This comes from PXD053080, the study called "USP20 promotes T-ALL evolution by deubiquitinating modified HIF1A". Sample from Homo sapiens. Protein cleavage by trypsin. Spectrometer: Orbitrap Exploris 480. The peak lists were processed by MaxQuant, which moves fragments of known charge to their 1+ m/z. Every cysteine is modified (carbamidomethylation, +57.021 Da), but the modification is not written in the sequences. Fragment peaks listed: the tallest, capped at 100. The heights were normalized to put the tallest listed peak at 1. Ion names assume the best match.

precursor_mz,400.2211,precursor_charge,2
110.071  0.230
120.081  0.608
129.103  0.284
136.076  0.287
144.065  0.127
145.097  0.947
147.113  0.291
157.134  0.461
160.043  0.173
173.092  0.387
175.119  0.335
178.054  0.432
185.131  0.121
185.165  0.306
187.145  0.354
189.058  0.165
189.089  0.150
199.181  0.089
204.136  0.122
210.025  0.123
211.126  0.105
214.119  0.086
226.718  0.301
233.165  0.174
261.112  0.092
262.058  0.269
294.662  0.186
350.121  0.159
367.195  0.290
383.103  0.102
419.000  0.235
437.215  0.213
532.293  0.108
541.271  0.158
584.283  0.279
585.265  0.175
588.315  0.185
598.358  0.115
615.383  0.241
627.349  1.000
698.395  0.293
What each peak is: 120.081 -> imm. F; 129.103 -> y1-H2O; 145.097 -> a2; 147.113 -> y1; 173.092 -> b2; 627.349 -> y5; 698.395 -> y6
Best candidate: TASVFFK
Est. probability: 0.65
Precursor neutral mass: 798.428 Da